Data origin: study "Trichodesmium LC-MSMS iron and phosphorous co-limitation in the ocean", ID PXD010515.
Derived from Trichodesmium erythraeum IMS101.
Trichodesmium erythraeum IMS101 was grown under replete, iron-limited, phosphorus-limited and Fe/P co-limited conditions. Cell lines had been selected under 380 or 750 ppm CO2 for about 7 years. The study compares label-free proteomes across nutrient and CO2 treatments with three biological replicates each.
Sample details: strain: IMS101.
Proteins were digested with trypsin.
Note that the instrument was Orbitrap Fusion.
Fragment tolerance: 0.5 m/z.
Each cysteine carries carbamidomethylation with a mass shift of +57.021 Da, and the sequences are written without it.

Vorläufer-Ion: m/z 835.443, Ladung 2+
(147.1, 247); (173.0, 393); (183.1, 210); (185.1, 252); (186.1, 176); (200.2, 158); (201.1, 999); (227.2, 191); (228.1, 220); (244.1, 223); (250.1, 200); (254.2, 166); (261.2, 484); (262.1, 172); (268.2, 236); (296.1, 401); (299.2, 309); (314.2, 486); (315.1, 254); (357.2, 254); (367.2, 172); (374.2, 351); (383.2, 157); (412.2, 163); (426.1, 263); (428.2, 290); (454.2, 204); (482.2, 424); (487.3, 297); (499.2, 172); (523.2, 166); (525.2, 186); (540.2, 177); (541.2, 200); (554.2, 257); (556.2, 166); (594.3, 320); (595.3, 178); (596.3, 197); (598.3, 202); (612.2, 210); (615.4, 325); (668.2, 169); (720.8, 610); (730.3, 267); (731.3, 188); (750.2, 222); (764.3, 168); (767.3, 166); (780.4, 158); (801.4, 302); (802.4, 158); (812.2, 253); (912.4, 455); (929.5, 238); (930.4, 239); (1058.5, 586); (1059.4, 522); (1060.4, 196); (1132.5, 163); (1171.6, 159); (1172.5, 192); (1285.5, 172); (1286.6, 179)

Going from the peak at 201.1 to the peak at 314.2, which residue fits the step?
Gap: 113.1 | Match: leucine or isoleucine (L/I) | Residue mass: 113.1

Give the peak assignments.
m/z 147.1: y1 +K
m/z 261.2: y2 +N
m/z 374.2: y3 +I
m/z 487.3: y4 +L
m/z 615.4: y5 +Q
m/z 730.3: y6 +D
m/z 801.4: y7 +A
m/z 929.5: y8 +Q
m/z 1058.5: y9 +E
m/z 1171.6: y10 +I
m/z 1285.5: y11 +N
m/z 201.1: b2 +EA
m/z 314.2: b3 +I
m/z 499.2: b5 +AN
m/z 612.2: b6 +I
m/z 598.3: y5-NH3
m/z 183.1: b2-H2O
m/z 296.1: b3-H2O
m/z 367.2: b4-H2O
m/z 482.2: b5-NH3
m/z 594.3: b6-H2O
m/z 173.0: a2
m/z 357.2: a4 or y3-NH3
m/z 802.4: y7 isotope

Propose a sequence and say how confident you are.
  EAIANIEQADQLINK (confidence 99%)

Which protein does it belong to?
Uncharacterized protein (Tery_3829, Q10Y02), residues 134 to 148.

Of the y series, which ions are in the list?
y1, y2, y3, y4, y5, y6, y7, y8, y9, y10 and y11.